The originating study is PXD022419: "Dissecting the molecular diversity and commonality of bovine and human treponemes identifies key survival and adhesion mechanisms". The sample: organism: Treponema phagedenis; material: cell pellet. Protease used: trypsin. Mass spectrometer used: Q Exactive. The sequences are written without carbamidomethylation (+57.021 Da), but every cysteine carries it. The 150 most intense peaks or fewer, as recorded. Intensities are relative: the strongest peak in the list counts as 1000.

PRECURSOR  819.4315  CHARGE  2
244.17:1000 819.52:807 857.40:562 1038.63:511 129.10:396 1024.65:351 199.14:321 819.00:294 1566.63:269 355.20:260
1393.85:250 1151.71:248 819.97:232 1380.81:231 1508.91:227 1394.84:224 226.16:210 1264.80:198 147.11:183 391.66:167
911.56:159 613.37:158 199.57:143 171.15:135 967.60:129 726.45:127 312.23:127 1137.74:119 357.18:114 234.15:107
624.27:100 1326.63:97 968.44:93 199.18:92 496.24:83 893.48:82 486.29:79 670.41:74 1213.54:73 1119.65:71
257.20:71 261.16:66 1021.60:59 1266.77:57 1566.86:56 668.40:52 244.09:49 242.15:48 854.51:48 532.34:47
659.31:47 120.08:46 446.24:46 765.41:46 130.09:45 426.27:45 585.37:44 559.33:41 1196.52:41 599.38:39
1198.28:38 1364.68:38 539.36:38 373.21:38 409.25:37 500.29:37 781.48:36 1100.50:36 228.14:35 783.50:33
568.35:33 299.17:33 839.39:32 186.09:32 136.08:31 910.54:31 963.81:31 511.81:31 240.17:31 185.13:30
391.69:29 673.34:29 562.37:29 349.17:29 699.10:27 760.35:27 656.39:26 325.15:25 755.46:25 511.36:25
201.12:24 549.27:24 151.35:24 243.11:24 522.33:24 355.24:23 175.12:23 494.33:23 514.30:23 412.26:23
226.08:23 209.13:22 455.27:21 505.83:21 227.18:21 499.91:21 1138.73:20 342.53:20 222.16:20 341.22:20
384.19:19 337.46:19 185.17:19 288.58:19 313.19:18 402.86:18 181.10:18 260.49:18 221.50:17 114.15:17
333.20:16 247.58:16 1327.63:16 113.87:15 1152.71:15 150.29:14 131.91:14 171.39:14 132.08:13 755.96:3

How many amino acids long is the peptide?
Length: 14 residues.

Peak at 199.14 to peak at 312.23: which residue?
That is a gap of 113.09, so it matches leucine or isoleucine (L/I) (residue mass 113.08).

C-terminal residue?
The residue is lysine (K).

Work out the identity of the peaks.
m/z 147.11: y1
m/z 234.15: y2
m/z 349.17: y3
m/z 496.24: y4
m/z 659.31: y5
m/z 760.35: y6
m/z 857.40: y7
m/z 1213.54: y10
m/z 1326.63: y11
m/z 199.14: b2
m/z 312.23: b3
m/z 539.36: b5
m/z 129.10: y1-H2O
m/z 130.09: y1-NH3
m/z 839.39: y7-H2O
m/z 968.44: y8-NH3
m/z 1196.52: y10-NH3
m/z 522.33: b5-NH3
m/z 171.15: a2
m/z 511.36: a5
m/z 341.22: int. IIN
m/z 624.27: int. PTYFD
m/z 120.08: immonium F
m/z 136.08: immonium Y
m/z 1327.63: y11 13C

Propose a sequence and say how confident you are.
VVIINNQPTYFDSK [very strong]
Likely interfering peptide: KKNEILQLAILEPK/2 at m/z 819.01, with y2 244.17, b2 257.20, y3 373.21, y4 486.29, b4 500.29, y5 599.38, b5 613.37, y6 670.41, b6 726.45, y7 783.50, b7 854.51, y8 911.56, b8 967.60, y9 1024.65, b9 1038.63, b10 1151.71, b11 1264.80, y11 1266.77, y12 1380.81, y13 1508.91